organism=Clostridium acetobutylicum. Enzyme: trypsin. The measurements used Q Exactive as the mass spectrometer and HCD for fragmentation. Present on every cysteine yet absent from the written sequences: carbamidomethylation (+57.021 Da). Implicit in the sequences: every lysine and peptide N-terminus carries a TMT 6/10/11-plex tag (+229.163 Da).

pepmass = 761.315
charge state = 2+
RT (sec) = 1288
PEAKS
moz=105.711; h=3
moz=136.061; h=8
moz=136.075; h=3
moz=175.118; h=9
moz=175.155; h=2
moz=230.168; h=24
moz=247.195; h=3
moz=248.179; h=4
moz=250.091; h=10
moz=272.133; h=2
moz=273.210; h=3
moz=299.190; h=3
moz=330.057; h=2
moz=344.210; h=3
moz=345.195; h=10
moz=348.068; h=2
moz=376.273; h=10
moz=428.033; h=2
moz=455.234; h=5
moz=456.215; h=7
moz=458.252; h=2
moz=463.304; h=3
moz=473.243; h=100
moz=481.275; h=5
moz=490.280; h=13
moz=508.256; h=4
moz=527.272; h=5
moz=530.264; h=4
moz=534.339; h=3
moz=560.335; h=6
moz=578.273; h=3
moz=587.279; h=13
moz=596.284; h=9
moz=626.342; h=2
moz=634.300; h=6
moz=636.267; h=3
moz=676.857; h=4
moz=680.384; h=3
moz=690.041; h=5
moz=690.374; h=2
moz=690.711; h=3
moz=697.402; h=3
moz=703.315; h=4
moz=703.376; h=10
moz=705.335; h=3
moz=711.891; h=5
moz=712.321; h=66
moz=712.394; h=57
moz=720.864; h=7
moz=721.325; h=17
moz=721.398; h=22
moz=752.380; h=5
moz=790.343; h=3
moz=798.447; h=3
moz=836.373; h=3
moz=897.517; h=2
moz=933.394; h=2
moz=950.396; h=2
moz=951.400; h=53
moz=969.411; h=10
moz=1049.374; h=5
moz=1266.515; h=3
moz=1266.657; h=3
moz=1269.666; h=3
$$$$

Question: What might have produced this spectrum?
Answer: DYGS(ph)AMDPSNR
Est. probability: 99%

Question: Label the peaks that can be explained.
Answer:
175.118: y1
473.243: y4
790.343: y7
345.195: b1
508.256: b2
1049.374: b7
272.133: y2-NH3
455.234: y4-H2O
456.215: y4-NH3
634.300: b4-H3PO4
705.335: b5-H3PO4
836.373: b6-H3PO4
951.400: b7-H3PO4
712.321: precursor-H3PO4++
136.075: Imm-Y
230.168: cleaved tag

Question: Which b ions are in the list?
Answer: b1, b2 and b7.

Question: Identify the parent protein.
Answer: Glycosyl transferase (CA_P0045, Q97TQ3), residues 53 to 63.

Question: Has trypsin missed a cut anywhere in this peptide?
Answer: None.

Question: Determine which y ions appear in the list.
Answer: y1, y4 and y7.